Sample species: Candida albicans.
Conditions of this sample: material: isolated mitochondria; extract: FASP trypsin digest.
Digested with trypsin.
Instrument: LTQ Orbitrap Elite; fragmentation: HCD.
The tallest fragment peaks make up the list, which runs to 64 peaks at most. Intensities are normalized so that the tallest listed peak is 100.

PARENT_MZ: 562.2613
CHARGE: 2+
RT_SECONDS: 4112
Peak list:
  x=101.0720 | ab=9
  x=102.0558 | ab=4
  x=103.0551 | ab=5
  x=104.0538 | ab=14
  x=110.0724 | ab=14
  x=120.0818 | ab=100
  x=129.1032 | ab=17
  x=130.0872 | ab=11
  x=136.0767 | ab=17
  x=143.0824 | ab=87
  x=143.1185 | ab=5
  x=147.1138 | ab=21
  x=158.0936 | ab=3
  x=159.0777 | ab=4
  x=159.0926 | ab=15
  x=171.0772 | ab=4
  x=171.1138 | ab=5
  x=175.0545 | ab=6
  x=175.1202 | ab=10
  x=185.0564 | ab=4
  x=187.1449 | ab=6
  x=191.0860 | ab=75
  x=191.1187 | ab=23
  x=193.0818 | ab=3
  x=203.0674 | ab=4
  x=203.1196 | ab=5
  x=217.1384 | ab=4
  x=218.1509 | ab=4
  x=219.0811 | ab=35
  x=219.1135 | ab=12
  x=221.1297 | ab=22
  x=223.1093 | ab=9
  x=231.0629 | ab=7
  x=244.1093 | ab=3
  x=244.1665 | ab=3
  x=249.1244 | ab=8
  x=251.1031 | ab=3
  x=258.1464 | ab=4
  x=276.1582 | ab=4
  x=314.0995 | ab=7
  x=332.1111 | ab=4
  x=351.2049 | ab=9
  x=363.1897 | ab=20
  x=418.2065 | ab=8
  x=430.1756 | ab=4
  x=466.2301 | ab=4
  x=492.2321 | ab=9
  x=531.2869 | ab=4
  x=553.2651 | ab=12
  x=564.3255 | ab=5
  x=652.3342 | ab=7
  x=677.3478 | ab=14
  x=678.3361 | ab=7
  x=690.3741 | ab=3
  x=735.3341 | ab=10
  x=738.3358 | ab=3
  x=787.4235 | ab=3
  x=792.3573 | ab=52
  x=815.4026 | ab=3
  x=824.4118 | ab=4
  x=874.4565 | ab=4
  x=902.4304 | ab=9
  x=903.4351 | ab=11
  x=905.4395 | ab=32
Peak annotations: 147.11 y1, 276.16 y2, 363.19 y3, 492.23 y4, 735.33 y6, 792.36 y7, 905.44 y8, 219.08 b2, 129.10 y1-H2O, 130.09 y1-NH3, 258.15 y2-H2O, 191.09 a2, 430.18 internal-GGWE, 102.06 imm(E), 104.05 imm(M), 159.09 imm(W)
Candidates, best first: {"SMLGGWESEK": "high, 99%"}
PTMs: none
Calculated mass: 1122.5016 Da
Precursor mass error: +5.8 ppm
Bonds covered: 7 of 9
Protein match: Altered inheritance of mitochondria protein 11 (AIM11, Q59LP6)
Taxon: Candida albicans
Order taken from the database: S1-M2, G5-W6